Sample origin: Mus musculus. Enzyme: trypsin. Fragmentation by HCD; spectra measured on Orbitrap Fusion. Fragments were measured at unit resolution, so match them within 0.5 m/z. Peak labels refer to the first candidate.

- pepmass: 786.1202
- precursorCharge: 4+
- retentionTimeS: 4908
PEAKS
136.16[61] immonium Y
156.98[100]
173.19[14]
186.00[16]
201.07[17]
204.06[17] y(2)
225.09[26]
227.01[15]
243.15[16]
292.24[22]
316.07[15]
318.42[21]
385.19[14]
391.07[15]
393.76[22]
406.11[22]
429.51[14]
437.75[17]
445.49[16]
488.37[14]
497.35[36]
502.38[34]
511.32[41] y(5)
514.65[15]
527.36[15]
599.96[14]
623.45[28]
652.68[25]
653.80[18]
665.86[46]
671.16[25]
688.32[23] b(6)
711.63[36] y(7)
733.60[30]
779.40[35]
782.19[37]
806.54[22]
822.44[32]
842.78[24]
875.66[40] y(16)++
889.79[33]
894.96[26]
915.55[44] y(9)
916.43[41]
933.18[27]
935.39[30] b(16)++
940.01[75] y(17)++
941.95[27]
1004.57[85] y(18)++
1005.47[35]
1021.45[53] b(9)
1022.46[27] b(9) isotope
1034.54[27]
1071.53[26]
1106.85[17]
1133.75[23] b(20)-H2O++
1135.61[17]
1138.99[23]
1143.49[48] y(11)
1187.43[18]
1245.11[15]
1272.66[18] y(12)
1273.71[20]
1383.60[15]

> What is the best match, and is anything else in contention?
#1 QANRMSFGEIEEDAYQEDLGFSLGHLGK	0.99